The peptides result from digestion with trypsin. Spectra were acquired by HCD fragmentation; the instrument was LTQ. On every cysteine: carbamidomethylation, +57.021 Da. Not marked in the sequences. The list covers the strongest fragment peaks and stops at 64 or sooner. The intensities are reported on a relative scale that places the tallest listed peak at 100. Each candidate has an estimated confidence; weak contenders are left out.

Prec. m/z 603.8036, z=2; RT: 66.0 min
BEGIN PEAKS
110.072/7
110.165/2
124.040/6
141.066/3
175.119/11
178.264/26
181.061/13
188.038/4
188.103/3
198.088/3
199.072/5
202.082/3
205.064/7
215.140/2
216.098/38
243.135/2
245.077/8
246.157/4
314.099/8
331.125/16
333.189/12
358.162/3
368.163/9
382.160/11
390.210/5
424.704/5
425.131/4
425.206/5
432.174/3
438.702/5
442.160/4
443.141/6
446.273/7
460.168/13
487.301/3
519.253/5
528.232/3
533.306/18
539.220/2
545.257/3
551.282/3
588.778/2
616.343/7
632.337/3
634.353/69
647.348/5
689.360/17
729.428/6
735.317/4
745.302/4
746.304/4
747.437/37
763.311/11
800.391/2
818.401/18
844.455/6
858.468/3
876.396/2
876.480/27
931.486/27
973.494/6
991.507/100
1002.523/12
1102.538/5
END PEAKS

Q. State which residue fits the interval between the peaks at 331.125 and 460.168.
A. The observed gap, 129.043, agrees with the residue mass of glutamate (E), 129.043.

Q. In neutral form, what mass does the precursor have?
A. Neutral mass: 1205.593 Da; formula: (m/z − 1.00728) × 2.

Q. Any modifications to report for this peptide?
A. No.

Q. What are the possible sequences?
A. SQDEITSLSAR
Confidence in the match: 99%

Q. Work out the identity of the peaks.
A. 175.119 is y1; 188.103 is a2; 198.088 is b2-H2O; 199.072 is b2-NH3; 215.140 is IT internal; 216.098 is b2; 243.135 is EI internal; 245.077 is DE internal; 246.157 is y2; 314.099 is b3-NH3; 331.125 is b3; 333.189 is y3; 358.162 is DEI internal; 432.174 is a4; 442.160 is b4-H2O; 443.141 is b4-NH3; 446.273 is y4; 460.168 is b4; 533.306 is y5; 551.282 is y10-H2O^2+; 616.343 is y6-H2O; 634.353 is y6; 729.428 is y7-H2O; 747.437 is y7; 858.468 is y8-H2O; 876.480 is y8; 973.494 is y9-H2O; 991.507 is y9; 1102.538 is y10-NH3
Apparently also in the isolation window: SNEHASHILEGLETNR (3+), giving 202.082 is b2; 390.210 is y3; 519.253 is y4; 539.220 is b5; 632.337 is y5; 689.360 is y6; 763.311 is b7; 818.401 is y7; 876.396 is b8; 931.486 is y8